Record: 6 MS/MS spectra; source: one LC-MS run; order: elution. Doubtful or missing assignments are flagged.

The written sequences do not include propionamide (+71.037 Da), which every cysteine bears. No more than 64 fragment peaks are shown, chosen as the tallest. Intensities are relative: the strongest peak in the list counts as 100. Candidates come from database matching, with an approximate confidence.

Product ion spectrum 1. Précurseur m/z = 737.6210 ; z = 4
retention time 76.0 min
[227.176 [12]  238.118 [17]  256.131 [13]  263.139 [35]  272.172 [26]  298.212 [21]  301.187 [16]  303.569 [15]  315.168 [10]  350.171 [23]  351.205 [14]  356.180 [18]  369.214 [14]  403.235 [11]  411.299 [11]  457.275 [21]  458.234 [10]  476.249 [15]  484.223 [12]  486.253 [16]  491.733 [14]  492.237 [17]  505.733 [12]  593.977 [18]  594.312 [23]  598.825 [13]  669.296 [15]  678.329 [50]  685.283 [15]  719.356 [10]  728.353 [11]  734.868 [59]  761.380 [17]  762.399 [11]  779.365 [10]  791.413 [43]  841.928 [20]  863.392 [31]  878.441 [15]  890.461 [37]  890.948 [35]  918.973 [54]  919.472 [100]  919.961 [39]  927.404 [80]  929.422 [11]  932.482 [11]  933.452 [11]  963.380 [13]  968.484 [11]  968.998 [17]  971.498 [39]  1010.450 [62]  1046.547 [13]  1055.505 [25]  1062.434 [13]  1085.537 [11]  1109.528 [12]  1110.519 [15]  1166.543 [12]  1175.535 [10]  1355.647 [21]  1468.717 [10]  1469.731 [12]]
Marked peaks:
484.223: y3
927.404: y7
1055.505: y8
1355.647: y11
678.329: y11++
1468.717: y12
734.868: y12++
791.413: y13++
841.928: y14++
890.461: y15++
593.977: y15+++
918.973: y16++
863.392: b8
1010.450: b9
505.733: b9++
1109.528: b10
1166.543: b11
238.118: internal GPT-H2O
256.131: internal GPT
315.168: internal ISN
369.214: internal GPTI
594.312: y15+++ isotope
919.472: y16++ isotope
1469.731: y12 isotope
Assignment: VKGYEN[Deamidated]GNFVGPTIISNVKPNMTCYK isolated at M+2 75% or VKGYENGN[Deamidated]FVGPTIISNVKPNMTCYK isolated at M+2 15%

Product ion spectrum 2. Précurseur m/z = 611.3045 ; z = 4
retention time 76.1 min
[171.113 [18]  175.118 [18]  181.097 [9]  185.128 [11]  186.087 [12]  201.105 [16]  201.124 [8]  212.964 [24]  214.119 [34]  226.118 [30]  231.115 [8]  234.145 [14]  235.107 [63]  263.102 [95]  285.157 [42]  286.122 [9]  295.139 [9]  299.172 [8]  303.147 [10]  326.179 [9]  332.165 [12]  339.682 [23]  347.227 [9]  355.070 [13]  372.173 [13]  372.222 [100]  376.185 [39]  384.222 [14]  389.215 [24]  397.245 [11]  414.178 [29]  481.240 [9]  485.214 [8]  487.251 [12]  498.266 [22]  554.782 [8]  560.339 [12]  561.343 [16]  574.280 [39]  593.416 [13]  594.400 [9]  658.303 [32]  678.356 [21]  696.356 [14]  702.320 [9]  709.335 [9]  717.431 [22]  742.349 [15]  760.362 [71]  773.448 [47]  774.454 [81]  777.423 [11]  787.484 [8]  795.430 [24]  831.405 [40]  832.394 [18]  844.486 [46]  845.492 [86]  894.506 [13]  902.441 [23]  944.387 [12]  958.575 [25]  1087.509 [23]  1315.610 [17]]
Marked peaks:
372.222: y3
487.251: y4
574.280: y5
760.362: y6
831.405: y7
902.441: y8
1087.509: y10
1315.610: y12
658.303: y12++
214.119: b2
285.157: b3
384.222: b4
498.266: b5
696.356: b7
795.430: b8
894.506: b9
742.349: y6-H2O
372.173: y6-NH3++
481.240: b5-NH3
678.356: b7-H2O
777.423: b8-H2O
286.122: internal PMG
332.165: internal VMT
397.245: internal PTVV
414.178: internal PMGQ
485.214: internal PMGQA
Assignment: VNAVNPTVVMTPMGQAAWSDPQK isolated at M+1 99%
Modifications: none; Elemental formula: C106H169N29O33S2; Calculated mass: 2440.1879 Da

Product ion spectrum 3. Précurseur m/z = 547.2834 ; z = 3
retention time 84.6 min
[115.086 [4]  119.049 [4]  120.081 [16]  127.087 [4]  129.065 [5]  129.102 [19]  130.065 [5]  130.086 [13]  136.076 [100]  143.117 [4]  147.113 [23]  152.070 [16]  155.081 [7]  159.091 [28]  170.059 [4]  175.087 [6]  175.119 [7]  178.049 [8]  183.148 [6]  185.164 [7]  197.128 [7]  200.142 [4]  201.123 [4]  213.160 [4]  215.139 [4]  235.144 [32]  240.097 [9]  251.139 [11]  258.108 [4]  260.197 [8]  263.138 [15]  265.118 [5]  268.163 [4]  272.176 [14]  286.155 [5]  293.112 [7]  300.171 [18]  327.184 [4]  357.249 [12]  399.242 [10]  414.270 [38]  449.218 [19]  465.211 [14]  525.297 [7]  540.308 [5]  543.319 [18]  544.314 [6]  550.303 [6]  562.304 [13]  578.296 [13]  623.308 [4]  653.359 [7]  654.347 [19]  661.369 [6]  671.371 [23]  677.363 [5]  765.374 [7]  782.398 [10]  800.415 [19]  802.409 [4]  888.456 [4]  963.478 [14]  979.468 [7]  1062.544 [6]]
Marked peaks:
147.113: y1
260.197: y2
357.249: y3
414.270: y4
671.371: y6
800.415: y7
963.478: y8
1062.544: y9
263.138: b2
465.211: b3
578.296: b4
677.363: b5
129.102: y1-H2O
130.086: y1-NH3
525.297: y5-H2O
653.359: y6-H2O
654.347: y6-NH3
327.184: y6-H2O++
782.398: y7-H2O
235.144: a2
550.303: a4
127.087: internal GP-CO
155.081: internal GP
185.164: internal LV-CO
213.160: internal LV
240.097: internal EQ-H2O
258.108: internal EQ
265.118: internal YE-CO
268.163: internal GPL
293.112: internal YE
136.076: immonium Y
159.091: immonium W
Assignment: YVW[Oxidation]LVYEQEGPLK 75%

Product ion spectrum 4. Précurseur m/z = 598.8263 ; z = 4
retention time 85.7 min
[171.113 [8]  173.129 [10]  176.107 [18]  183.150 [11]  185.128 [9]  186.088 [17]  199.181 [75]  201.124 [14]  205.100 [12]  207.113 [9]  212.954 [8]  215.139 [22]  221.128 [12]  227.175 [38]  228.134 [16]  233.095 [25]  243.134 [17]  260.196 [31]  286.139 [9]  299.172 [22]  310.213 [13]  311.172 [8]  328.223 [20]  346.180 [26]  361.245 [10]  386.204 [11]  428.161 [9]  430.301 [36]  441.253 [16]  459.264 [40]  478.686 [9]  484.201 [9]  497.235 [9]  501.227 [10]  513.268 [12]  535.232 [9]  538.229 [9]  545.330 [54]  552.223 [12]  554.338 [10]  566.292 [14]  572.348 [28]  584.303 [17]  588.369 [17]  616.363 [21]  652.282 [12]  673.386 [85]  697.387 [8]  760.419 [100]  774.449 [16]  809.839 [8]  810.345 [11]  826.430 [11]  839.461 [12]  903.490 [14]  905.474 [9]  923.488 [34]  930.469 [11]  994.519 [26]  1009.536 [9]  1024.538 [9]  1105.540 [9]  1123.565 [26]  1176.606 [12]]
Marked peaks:
260.196: y2
430.301: y4
545.330: y5
616.363: y6
673.386: y7
760.419: y8
923.488: y9
994.519: y10
1123.565: y11
227.175: b2
328.223: b3
459.264: b4
572.348: b5
905.474: y9-H2O
1105.540: y11-H2O
310.213: b3-H2O
441.253: b4-H2O
554.338: b5-H2O
839.461: b8-H2O
199.181: a2
171.113: internal GI
173.129: internal SI-CO
185.128: internal AI
186.088: internal NA
201.124: internal SI
205.100: internal TM-CO
215.139: internal IT
228.134: internal IN
233.095: internal TM
243.134: internal IE
286.139: internal PTS
299.172: internal INA
346.180: internal ITM
386.204: internal SINA
513.268: internal PTSIN
584.303: internal PTSINA
Assignment: IITMLPTSINAIEAYSGAN[Deamidated]GILK isolated at M+1 90%
Modifications: deamidation on N19; Elemental formula: C107H179N25O34S; Calculated mass: 2390.2767 Da

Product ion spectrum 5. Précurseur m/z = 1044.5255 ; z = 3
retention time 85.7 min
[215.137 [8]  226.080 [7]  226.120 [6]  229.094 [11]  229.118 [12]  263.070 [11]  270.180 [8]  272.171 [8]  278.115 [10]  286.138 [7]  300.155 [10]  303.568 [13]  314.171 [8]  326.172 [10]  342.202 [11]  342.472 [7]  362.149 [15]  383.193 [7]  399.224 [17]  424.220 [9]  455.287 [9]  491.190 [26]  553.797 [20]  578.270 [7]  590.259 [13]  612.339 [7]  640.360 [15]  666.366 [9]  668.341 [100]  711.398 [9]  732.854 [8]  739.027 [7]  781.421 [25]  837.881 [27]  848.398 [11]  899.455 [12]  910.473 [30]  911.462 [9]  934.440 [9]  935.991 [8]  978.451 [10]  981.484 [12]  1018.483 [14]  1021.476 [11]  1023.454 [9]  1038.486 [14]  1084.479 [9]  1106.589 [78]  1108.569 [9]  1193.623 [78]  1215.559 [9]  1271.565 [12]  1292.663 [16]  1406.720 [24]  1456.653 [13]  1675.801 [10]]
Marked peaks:
424.220: y4
668.341: y6
781.421: y7
910.473: y8
1106.589: y10
553.797: y10++
1193.623: y11
1292.663: y12
1406.720: y13
270.180: b3
399.224: b4
640.360: b6
711.398: b7
899.455: b9
229.094: internal NN
229.118: internal VE
278.115: internal NY
300.155: internal VAE
314.171: internal AEL
326.172: internal PVE
342.202: internal VEL
Assignment: VVAELQAGMCFINNYNVSPVELPFGGYK isolated at M+1 80%

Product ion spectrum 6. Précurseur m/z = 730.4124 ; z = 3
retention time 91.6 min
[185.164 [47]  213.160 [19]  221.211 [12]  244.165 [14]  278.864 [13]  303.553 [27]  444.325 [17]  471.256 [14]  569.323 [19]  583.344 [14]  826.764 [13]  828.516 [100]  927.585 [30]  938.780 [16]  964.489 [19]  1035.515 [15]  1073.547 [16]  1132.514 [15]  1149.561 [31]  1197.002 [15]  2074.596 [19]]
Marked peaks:
444.325: y4
828.516: y8
927.585: y9
213.160: b2
964.489: b9
1035.515: b10
1149.561: b11
1132.514: b11-NH3
185.164: a2
Assignment: VIGIN[Deamidated]GDFFANLVVDAVLAIK 75%

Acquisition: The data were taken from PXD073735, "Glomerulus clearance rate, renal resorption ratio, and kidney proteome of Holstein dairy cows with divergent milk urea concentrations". Taxon: Bos taurus. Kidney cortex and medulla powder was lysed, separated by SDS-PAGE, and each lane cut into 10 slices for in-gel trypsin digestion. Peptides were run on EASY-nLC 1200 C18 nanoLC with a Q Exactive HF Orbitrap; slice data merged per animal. Sample conditions: strain: German Holstein; material: kidney cortex and medulla; medium: total mixed ration, 15% crude protein. Proteolysis was carried out with trypsin. MS used: Q Exactive HF.